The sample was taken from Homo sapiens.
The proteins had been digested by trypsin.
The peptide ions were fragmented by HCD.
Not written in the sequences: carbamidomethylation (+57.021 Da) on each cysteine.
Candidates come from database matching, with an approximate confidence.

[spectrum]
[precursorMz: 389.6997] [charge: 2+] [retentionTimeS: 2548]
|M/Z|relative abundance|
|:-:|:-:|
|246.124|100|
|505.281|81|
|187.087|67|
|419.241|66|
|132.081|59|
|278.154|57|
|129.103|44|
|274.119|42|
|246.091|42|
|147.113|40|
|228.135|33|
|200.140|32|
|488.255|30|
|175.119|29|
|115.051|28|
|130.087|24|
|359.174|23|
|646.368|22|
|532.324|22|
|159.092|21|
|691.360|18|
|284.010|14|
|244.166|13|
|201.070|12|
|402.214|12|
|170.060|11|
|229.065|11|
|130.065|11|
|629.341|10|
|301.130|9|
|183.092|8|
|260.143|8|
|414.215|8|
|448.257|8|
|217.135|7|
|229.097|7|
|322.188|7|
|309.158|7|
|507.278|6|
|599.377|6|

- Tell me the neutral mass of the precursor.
  Applying (m/z − 1.00728) × 2 yields 777.385 Da.

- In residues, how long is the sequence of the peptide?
  6 residues long.

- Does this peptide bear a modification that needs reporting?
  The answer is no.

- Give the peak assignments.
  147.11: y1 +K, 278.15: y2 +M, 505.28: y4 +NL, 691.36: y5 +W, 274.12: b2 +SW, 129.10: y1-H2O, 130.09: y1-NH3, 260.14: y2-H2O, 488.26: y4-NH3, 246.12: a2, 359.17: NLM internal, 414.22: WNL internal, 159.09: imm W

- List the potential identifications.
  SWNLMK
Estimated confidence: 0.95

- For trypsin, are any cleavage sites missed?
  None.